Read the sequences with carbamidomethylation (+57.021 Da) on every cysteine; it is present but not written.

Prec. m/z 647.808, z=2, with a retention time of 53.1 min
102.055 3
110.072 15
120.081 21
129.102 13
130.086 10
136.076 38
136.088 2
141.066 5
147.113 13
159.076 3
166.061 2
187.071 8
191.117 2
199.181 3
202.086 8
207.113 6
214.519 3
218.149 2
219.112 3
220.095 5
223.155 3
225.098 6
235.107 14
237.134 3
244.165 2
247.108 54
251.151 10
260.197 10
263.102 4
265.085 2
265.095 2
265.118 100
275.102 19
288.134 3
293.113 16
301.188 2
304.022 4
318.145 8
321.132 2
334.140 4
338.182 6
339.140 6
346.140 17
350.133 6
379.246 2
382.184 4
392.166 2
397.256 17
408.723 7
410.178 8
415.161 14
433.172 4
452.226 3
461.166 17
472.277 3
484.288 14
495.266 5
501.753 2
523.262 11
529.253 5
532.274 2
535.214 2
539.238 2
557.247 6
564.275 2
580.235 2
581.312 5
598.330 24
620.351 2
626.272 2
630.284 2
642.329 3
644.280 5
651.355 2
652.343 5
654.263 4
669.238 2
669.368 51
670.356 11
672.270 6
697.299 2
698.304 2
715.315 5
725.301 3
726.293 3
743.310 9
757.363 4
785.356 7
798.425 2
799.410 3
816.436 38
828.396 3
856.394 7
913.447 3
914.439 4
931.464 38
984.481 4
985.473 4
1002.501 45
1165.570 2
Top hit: EYADFANSHLK
Certainty: near certain
PTMs: none; Theoretical neutral mass: 1293.5990 Da; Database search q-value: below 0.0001; Order not shown by the fragments: none
Peak assignments: a1 at 102.055, Imm-H at 110.072, Imm-F at 120.081, y1-H2O at 129.102, y1-NH3 at 130.086, Imm-Y at 136.076, y1 at 147.113, int. AD-CO at 159.076, int. AD at 187.071, int. FA-CO at 191.117, int. YA-CO at 207.113, int. FA at 219.112, int. HL-CO at 223.155, int. SH at 225.098, int. YA at 235.107, int. HL at 251.151, y2 at 260.197, int. DF at 263.102, a2 at 265.118, b2-H2O at 275.102, b2 at 293.113, int. NSH-H2O at 321.132, int. ADF at 334.140, int. SHL at 338.182, int. NSH at 339.140, b3-H2O at 346.140, int. YAD at 350.133, y3-H2O at 379.246, y3 at 397.256, y7++ at 408.723, int. ANSH at 410.178, int. NSHL at 452.226, b4-H2O at 461.166, y4 at 484.288, y9++ at 501.753, y5 at 598.330, y6-H2O at 651.355, y6-NH3 at 652.343, y6 at 669.368, y7-H2O at 798.425, y7-NH3 at 799.410, y7 at 816.436, y8-H2O at 913.447, y8-NH3 at 914.439, y8 at 931.464, y9-H2O at 984.481, y9-NH3 at 985.473, y9 at 1002.501, y10 at 1165.570

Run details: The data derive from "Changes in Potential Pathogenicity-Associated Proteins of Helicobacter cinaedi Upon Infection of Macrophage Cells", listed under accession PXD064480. Organism of origin: Helicobacter cinaedi CCUG 18818 = ATCC BAA-847. Sample details: strain: ATCC BAA-847. The proteins underwent trypsin digestion. Acquired on Q Exactive HF.